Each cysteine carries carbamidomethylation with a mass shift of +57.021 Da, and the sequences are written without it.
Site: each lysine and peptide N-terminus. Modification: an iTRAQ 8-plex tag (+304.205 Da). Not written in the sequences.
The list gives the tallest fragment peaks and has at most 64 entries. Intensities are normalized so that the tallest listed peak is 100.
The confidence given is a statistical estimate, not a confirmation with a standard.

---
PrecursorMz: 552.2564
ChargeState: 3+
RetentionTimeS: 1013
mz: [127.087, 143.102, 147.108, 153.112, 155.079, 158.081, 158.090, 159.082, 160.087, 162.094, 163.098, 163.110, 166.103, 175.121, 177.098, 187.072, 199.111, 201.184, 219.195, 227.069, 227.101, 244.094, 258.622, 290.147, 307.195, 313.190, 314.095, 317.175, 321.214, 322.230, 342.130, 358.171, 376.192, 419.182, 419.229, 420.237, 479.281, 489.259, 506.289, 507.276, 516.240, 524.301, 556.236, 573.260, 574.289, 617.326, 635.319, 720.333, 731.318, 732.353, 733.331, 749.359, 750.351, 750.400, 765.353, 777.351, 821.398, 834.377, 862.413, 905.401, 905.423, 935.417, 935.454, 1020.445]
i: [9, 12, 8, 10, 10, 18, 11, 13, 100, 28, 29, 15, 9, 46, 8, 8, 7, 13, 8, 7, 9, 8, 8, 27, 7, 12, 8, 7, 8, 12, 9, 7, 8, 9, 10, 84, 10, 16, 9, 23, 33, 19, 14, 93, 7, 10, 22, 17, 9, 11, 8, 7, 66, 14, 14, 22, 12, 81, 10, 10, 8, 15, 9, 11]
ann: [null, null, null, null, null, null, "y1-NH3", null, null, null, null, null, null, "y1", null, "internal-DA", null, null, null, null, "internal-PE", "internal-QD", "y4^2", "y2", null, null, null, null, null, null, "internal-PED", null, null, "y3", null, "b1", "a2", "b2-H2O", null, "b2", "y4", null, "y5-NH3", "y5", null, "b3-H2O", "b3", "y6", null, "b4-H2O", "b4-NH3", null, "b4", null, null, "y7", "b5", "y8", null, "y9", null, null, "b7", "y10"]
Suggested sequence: DSQDAGGFGPEDR
How sure: 0.99
Error: -3.8 ppm
Source protein: Plectin (Plec, Q9QXS1)
Measured neutral mass: 1653.747 Da
Order not shown by the fragments: none

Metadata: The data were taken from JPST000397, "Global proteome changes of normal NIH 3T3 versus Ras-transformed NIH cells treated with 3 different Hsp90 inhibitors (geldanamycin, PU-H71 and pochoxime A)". Species sampled: Mus musculus. Recorded for this sample: material: cultured fibroblast cells; time: 24 h treatment; medium: DMEM with 10% fetal bovine serum; mixed in run: normal NIH-3T3 and Ras-transformed NIH-3T3 cells treated with vehicle (DMSO), geldanamycin, PU-H71 or pochoxime A. Proteolytic enzyme: trypsin. Data acquired on TripleTOF 5600.